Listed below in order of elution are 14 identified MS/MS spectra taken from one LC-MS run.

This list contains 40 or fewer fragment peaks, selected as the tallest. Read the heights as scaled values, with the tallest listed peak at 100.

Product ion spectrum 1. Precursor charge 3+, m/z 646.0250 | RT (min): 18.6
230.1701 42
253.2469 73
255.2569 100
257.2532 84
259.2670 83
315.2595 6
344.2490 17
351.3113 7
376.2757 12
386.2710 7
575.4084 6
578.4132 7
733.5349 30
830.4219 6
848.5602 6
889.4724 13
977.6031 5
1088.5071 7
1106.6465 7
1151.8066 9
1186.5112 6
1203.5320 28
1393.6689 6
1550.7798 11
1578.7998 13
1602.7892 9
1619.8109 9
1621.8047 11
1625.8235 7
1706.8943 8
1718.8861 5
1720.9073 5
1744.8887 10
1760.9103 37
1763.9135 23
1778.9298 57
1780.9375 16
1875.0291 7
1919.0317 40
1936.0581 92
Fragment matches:
376.2757: y1
733.5349: y2
848.5602: y3
977.6031: y4
1106.6465: y5
386.2710: b1
830.4219: b5
1088.5071: b7
1203.5320: b8
1186.5112: b8-NH3
1936.0581: prec
230.1701: tag ion
Leading candidate: [+229.1629]-RGEEEEEDK[+229.1629]K[+229.1629]
Confidence: 90%
Calculated monoisotopic mass: 1935.0518 Da | Explained intensity: 27% | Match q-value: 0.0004

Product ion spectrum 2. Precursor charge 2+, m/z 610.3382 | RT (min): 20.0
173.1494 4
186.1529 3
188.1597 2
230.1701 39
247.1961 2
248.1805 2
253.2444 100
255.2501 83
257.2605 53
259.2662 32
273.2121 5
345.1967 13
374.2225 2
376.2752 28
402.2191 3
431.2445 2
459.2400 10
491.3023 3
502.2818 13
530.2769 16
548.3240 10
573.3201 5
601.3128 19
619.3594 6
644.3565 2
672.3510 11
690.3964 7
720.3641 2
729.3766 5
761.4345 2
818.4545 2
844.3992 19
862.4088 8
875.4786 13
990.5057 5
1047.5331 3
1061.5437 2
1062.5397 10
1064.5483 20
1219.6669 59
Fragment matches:
376.2752: y1
491.3023: y2
548.3240: y3
619.3594: y4
690.3964: y5
761.4345: y6
818.4545: y7
875.4786: y8
345.1967: b1
402.2191: b2
459.2400: b3
530.2769: b4
601.3128: b5
672.3510: b6
729.3766: b7
844.3992: b8
374.2225: a2
431.2445: a3
502.2818: a4
573.3201: a5
644.3565: a6
1219.6669: prec
230.1701: tag ion
Leading candidate: [+229.1629]-DGGAAAGDK[+229.1629]
Confidence: 99%
Calculated monoisotopic mass: 1218.6610 Da | Explained intensity: 46% | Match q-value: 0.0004

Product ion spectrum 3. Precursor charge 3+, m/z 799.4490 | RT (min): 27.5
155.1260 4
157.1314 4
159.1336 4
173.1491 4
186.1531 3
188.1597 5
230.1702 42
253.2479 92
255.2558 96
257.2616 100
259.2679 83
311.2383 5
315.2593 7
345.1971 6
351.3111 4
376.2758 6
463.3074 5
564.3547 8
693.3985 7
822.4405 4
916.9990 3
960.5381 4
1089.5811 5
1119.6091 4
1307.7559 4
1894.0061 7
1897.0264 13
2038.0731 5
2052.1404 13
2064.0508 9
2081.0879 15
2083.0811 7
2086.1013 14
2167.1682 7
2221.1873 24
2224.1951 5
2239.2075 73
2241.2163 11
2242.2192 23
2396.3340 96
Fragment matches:
376.2758: y1
693.3985: y3
822.4405: y4
1307.7559: y6
960.5381: b4
1089.5811: b5
2396.3340: prec
230.1702: tag ion
Leading candidate: [+229.1629]-K[+229.1629]DEEEQK[+229.1629]EMWK[+229.1629]
Confidence: 85%
Calculated monoisotopic mass: 2395.3229 Da | Explained intensity: 20% | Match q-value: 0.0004

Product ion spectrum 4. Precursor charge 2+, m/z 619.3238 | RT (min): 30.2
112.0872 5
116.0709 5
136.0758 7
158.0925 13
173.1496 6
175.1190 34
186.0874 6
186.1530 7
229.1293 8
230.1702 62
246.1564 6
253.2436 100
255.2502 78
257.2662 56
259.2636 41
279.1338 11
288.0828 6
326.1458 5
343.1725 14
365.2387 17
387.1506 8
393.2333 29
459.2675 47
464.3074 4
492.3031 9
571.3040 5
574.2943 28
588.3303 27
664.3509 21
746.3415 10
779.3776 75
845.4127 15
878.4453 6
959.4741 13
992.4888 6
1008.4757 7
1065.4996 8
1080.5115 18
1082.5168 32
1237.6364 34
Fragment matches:
175.1190: y1
246.1564: y2
459.2675: y4
574.2943: y5
746.3415: y7
845.4127: y8
393.2333: b1
492.3031: b2
664.3509: b4
779.3776: b5
878.4453: b6
992.4888: b7
158.0925: y1-NH3
229.1293: y2-NH3
343.1725: y3-NH3
365.2387: a1
464.3074: a2
1237.6364: prec
186.0874: internal-NA
288.0828: internal-GDD
387.1506: internal-VGDD
112.0872: Imm-R-NH3
136.0758: Imm-Y
230.1702: tag ion
Leading candidate: [+229.1629]-YVGDDVNAR
Confidence: 99%
Calculated monoisotopic mass: 1236.6302 Da | Explained intensity: 53% | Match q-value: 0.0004

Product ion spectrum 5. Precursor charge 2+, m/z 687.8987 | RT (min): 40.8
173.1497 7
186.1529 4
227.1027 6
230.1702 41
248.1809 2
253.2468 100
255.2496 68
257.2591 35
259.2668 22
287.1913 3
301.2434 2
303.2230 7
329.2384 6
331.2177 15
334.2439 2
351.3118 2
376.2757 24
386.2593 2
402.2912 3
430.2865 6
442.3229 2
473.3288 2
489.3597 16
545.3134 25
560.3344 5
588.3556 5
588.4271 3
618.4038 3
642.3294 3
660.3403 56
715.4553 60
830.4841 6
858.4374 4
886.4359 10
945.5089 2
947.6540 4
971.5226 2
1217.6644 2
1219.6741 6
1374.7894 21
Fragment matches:
376.2757: y1
489.3597: y2
618.4038: y3
715.4553: y4
830.4841: y5
945.5089: y6
331.2177: b1
430.2865: b2
545.3134: b3
660.3403: b4
886.4359: b6
642.3294: b4-H2O
303.2230: a1
402.2912: a2
858.4374: a6
1374.7894: prec
230.1702: tag ion
Leading candidate: [+229.1629]-TVDDPEIK[+229.1629]
Confidence: 99%
Calculated monoisotopic mass: 1373.7808 Da | Explained intensity: 51% | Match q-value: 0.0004

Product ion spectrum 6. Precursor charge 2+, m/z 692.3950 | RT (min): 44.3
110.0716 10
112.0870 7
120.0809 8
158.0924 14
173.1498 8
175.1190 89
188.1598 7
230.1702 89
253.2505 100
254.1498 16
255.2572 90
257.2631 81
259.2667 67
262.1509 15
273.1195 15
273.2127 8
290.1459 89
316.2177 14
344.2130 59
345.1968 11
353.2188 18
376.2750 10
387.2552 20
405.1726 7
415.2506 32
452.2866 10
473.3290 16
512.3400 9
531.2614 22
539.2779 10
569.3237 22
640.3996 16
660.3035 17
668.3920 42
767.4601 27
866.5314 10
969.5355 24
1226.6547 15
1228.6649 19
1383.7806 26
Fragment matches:
175.1190: y1
290.1459: y2
405.1726: y3
969.5355: y9
344.2130: b1
415.2506: b2
569.3237: b4
668.3920: b5
767.4601: b6
866.5314: b7
158.0924: y1-NH3
273.1195: y2-NH3
316.2177: a1
387.2552: a2
640.3996: a5
1383.7806: prec
254.1498: internal-PGV
353.2188: internal-PGVV
452.2866: internal-PGVVV
112.0870: Imm-R-NH3
230.1702: tag ion
Leading candidate: [+229.1629]-NAPGVVVIDDR
Confidence: 99%
Calculated monoisotopic mass: 1382.7721 Da | Explained intensity: 55% | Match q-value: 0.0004

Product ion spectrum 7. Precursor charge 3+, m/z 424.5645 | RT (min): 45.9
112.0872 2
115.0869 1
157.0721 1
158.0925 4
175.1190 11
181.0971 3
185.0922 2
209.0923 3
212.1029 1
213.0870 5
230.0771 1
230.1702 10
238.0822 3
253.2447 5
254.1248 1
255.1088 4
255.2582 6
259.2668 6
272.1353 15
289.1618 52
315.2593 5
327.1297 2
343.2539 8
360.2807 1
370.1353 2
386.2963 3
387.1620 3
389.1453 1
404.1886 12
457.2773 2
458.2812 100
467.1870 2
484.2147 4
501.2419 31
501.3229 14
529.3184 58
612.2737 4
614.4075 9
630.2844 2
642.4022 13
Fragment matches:
175.1190: y1
289.1618: y2
404.1886: y3
501.2419: y4
630.2844: y5
343.2539: b1
458.2812: b2
529.3184: b3
642.4022: b4
158.0925: y1-NH3
272.1353: y2-NH3
387.1620: y3-NH3
484.2147: y4-NH3
612.2737: y5-H2O
315.2593: a1
501.3229: a3
614.4075: a4
185.0922: internal-PD-CO
213.0870: internal-PD
230.0771: internal-DN
327.1297: internal-PDN
112.0872: Imm-R-NH3
230.1702: tag ion
Leading candidate: [+229.1629]-LDALEPDNR
Confidence: 99%
Calculated monoisotopic mass: 1270.6720 Da | Explained intensity: 89% | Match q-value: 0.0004

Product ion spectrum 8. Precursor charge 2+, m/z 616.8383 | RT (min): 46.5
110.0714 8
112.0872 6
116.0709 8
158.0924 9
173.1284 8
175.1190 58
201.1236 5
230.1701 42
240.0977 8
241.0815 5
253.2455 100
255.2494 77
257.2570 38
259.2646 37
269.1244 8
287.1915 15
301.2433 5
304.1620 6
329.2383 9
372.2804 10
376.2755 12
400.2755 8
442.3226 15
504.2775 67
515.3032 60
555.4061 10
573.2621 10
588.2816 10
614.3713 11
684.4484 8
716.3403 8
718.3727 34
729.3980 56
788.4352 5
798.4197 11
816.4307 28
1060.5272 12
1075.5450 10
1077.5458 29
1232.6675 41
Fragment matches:
175.1190: y1
304.1620: y2
504.2775: y4
718.3727: y6
287.1915: b1
400.2755: b2
515.3032: b3
614.3713: b4
729.3980: b5
816.4307: b6
158.0924: y1-NH3
798.4197: b6-H2O
372.2804: a2
788.4352: a6
1232.6675: prec
173.1284: internal-SL-CO
201.1236: internal-SL
112.0872: Imm-R-NH3
230.1701: tag ion
Leading candidate: [+229.1629]-GIDVDSLER
Confidence: 99%
Calculated monoisotopic mass: 1231.6611 Da | Explained intensity: 53% | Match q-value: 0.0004

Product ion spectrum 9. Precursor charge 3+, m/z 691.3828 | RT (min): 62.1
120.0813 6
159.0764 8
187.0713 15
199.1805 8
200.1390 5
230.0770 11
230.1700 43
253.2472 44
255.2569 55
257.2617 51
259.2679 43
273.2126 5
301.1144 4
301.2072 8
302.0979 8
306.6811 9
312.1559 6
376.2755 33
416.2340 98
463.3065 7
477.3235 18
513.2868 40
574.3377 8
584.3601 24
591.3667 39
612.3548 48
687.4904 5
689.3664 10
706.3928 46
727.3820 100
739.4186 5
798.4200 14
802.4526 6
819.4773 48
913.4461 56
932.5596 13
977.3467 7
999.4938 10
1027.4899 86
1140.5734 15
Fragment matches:
376.2755: y1
477.3235: y2
591.3667: y3
706.3928: y4
819.4773: y5
932.5596: y6
301.2072: b1
416.2340: b2
513.2868: b3
612.3548: b4
727.3820: b5
798.4200: b6
913.4461: b7
1027.4899: b8
1140.5734: b9
574.3377: y3-NH3
689.3664: y4-NH3
802.4526: y5-NH3
273.2126: a1
584.3601: a4
999.4938: a8
159.0764: internal-DA-CO
187.0713: internal-DA
230.0770: internal-DN
301.1144: internal-ADN
302.0979: internal-DAD
312.1559: internal-DPV
230.1700: tag ion
Leading candidate: [+229.1629]-ADPVDADNIIIDNTK[+229.1629]
Confidence: 99%
Calculated monoisotopic mass: 2071.1203 Da | Explained intensity: 77% | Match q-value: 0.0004

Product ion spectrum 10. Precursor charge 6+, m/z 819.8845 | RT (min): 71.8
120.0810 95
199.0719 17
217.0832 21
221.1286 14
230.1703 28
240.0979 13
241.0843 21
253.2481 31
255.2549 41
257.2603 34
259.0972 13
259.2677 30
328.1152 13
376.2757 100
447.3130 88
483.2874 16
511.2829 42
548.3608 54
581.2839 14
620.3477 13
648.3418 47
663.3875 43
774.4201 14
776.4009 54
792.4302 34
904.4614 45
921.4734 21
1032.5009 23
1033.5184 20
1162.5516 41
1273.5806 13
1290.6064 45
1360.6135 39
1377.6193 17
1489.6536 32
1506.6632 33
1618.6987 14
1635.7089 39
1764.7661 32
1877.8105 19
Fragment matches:
376.2757: y1
447.3130: y2
548.3608: y3
663.3875: y4
792.4302: y5
921.4734: y6
511.2829: b3
648.3418: b4
776.4009: b5
904.4614: b6
581.2839: b8++
1290.6064: b9
1635.7089: b12
1877.8105: b14
774.4201: y5-H2O
1273.5806: b9-NH3
1360.6135: b10-NH3
1489.6536: b11-NH3
1618.6987: b12-NH3
483.2874: a3
620.3477: a4
199.0719: internal-ES-H2O
217.0832: internal-ES
120.0810: Imm-F
230.1703: tag ion
Leading candidate: [+229.1629]-SGHHQQQEESEEQNEGNSVLSGFSSEFLAQTFNTEEDTAK[+229.1629]
Confidence: 90%
Calculated monoisotopic mass: 4913.2542 Da | Explained intensity: 72% | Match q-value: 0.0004

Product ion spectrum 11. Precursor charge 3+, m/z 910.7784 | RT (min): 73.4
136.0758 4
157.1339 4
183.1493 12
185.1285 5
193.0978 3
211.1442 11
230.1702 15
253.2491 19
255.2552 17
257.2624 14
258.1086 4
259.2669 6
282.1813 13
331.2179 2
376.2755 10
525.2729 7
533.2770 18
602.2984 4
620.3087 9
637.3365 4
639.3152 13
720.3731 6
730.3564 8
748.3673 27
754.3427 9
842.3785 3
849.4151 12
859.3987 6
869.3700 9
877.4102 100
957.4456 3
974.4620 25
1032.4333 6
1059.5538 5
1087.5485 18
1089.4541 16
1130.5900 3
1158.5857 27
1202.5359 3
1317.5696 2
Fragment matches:
376.2755: y1
525.2729: y2
639.3152: y3
754.3427: y4
869.3700: y5
1032.4333: y6
1089.4541: y7
1202.5359: y8
1317.5696: y9
331.2179: b1
533.2770: b3
620.3087: b4
748.3673: b5
877.4102: b6
974.4620: b7
1087.5485: b8
1158.5857: b9
602.2984: b4-H2O
730.3564: b5-H2O
859.3987: b6-H2O
720.3731: a5
849.4151: a6
1059.5538: a8
1130.5900: a9
157.1339: internal-LA-CO
183.1493: internal-PL-CO
185.1285: internal-LA
211.1442: internal-PL
258.1086: internal-QE
282.1813: internal-PLA
136.0758: Imm-Y
230.1702: tag ion
Leading candidate: [+229.1629]-TSDSQEPLAIAADIGYDDNC[+45.9877]K[+229.1629]
Confidence: 90%

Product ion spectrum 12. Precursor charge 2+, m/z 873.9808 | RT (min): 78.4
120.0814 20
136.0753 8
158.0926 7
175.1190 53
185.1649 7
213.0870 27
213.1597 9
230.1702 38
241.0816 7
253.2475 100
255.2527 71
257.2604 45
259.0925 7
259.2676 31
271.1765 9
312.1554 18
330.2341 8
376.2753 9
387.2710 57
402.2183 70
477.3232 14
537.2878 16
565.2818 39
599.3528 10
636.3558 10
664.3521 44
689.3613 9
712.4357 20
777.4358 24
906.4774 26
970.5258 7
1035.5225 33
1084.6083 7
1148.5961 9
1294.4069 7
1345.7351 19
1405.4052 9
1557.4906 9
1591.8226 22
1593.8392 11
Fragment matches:
175.1190: y1
387.2710: y3
599.3528: y5
712.4357: y6
970.5258: y8
1345.7351: y11
402.2183: b2
565.2818: b3
664.3521: b4
777.4358: b5
906.4774: b6
1035.5225: b7
1148.5961: b8
158.0926: y1-NH3
271.1765: y2-NH3
537.2878: a3
636.3558: a4
185.1649: internal-VL-CO
213.0870: internal-PD
213.1597: internal-VL
241.0816: internal-EE-H2O
259.0925: internal-EE
312.1554: internal-PDV
136.0753: Imm-Y
230.1702: tag ion
Leading candidate: [+229.1629]-GDYVLEELPDVLR
Confidence: 99%
Calculated monoisotopic mass: 1745.9403 Da | Explained intensity: 61% | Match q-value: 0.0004

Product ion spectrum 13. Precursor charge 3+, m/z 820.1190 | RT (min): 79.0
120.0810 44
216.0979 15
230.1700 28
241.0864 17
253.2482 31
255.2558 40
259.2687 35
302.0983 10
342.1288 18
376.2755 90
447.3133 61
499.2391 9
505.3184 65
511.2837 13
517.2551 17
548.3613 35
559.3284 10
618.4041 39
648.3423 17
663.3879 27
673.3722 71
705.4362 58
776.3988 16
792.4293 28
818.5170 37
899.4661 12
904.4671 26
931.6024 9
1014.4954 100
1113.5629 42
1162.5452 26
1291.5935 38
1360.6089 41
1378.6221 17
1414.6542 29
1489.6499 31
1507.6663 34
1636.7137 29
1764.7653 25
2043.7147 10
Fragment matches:
376.2755: y1
505.3184: y2
618.4041: y3
705.4362: y4
818.5170: y5
931.6024: y6
559.3284: b3
673.3722: b4
899.4661: b6
1014.4954: b7
1113.5629: b8
1414.6542: b11
302.0983: internal-DGE
342.1288: internal-PED
230.1700: tag ion
Leading candidate: [+229.1629]-LSENPEDVDGELILSIEK[+229.1629]
Confidence: 99%
Calculated monoisotopic mass: 2457.3256 Da | Explained intensity: 48% | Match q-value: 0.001

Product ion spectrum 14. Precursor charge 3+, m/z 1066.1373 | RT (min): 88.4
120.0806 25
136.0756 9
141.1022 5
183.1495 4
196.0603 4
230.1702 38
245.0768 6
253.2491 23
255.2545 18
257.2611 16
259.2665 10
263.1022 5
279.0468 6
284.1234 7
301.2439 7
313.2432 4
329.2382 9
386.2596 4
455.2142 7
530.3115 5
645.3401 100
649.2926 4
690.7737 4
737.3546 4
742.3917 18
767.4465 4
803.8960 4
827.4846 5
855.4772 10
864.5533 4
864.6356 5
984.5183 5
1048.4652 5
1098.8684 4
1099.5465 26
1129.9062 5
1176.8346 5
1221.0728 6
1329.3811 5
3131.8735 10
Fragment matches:
767.4465: y4
329.2382: b1
386.2596: b2
530.3115: b4
645.3401: b5
742.3917: b6
855.4772: b7
984.5183: b8
1099.5465: b9
301.2439: a1
827.4846: a7
245.0768: internal-ED
263.1022: internal-DF
279.0468: internal-C[+45.9877]E
284.1234: internal-PAD
455.2142: internal-DPLE
120.0806: Imm-F
136.0756: Imm-Y
230.1702: tag ion
Leading candidate: [+229.1629]-VGSGDPLEDFC[+45.9877]ETNPADEEC[+45.9877]K[+229.1629]VYE
Confidence: 90%

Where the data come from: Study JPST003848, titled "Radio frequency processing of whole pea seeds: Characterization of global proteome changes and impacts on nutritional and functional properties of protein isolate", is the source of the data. Origin (species): Lathyrus oleraceus subsp. oleraceus. Sample details: material: seed protein isolate. Proteolysis: trypsin. Measured on Q Exactive.